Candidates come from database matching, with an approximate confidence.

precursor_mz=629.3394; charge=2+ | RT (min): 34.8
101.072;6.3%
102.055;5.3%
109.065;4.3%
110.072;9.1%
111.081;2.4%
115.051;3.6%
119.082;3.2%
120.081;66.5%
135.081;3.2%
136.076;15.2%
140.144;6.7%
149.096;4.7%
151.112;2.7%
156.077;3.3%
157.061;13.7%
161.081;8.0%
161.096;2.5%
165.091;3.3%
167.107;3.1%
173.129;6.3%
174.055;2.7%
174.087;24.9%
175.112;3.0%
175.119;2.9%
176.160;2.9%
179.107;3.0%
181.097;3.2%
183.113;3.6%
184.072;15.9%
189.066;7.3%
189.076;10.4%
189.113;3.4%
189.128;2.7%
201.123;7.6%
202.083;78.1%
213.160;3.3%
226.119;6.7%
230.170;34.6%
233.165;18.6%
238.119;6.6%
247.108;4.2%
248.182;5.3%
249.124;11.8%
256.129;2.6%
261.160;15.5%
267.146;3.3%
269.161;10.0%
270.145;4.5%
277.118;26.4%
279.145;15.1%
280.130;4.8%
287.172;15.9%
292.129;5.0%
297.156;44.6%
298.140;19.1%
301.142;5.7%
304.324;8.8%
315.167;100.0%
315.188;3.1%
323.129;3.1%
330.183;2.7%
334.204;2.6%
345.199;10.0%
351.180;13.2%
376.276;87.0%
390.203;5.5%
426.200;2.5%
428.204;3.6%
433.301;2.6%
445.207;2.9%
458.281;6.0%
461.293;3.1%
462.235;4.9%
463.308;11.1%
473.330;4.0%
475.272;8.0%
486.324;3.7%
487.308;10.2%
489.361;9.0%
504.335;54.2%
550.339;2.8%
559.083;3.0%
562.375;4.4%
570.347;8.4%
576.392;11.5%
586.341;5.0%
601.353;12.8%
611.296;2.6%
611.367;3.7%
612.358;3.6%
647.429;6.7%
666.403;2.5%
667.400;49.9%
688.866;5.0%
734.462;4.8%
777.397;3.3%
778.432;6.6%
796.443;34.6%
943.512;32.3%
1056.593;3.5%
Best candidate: NSLFEYQK(+229.16)
ID confidence: 99%
Chemical formula: C55[13C]4H89N12[15N]O17 | Precursor mass error: +3.1 ppm | Protein match: Fibrinogen alpha chain (FGA, P02671) | Observed mass: 1256.664 Da | Residues whose order the peaks leave open: N1-S2
Annotation:
b(3) 315.167
y(1) 376.276
b(2) 202.083
immonium F 120.081
y(2) 504.335
y(3) 667.400
b(3)-H2O 297.156
whole tag 230.170
y(4) 796.443
y(5) 943.512
int FE 277.118
a(2) 174.087
b(3)-NH3 298.140
int LF-CO 233.165
b(2)-H2O 184.072
a(3) 287.172
int LF 261.160
immonium Y 136.076
int FE-CO 249.124
y(2)-NH3 487.308
int SL 201.123
y(4)-H2O 778.432
int SL-CO 173.129
immonium Q 101.072
int LFE 390.203
immonium E 102.055
int YQ 292.129
b(4) 462.235
y(2)-H2O 486.324
int SL-H2O 183.113
y(6) 1056.593
b(4)-NH3 445.207

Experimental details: The sample comes from Homo sapiens. Sample details: material: blood plasma; extract: HILIC-enriched N-glycopeptides, deglycosylated with PNGase F; mixed groups: stage I lung adenocarcinoma and healthy controls. Digestion enzyme: trypsin. MS2 spectra: HCD, acquired on Q Exactive HF.